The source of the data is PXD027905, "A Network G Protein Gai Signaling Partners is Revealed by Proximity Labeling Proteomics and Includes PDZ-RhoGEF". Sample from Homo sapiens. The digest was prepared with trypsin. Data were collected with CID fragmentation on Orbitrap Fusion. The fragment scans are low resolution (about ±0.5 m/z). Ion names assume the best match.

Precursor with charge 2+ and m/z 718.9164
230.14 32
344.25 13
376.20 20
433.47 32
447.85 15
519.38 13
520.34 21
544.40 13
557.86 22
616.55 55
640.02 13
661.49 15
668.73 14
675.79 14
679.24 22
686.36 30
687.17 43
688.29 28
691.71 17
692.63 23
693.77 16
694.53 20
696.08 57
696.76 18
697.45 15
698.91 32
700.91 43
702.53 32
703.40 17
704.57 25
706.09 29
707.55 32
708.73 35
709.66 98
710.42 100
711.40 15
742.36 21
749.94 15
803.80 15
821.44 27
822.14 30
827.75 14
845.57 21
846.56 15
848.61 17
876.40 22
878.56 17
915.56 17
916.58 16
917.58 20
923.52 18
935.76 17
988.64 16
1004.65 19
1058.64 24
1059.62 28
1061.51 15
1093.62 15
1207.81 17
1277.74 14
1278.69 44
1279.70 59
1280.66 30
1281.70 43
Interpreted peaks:
376.20  y1
433.47  y2
708.73  y4
821.44  y5
878.56  y6
935.76  y7
1093.62  y9
344.25  b1
616.55  b5
1004.65  b8
544.40  y3-NH3
709.66  precursor-H2O 2+
ID: (+229.16)-NGTGGLFQGK(+229.16) - near certain
Mods: a TMT 6/10/11-plex tag on the N-terminus and a TMT 6/10/11-plex tag on K10; Elemental formula: C58[13C]8H107N15[15N]2O18; Precursor mass error: -0.5 ppm; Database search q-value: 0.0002; Protein match: Targeting protein for Xklp2 (TPX2, Q9ULW0); Location: 49-58; Taxon: Homo sapiens; Neutral mass: 1435.818 Da; Residues whose order the peaks leave open: G2-T3, F7-Q8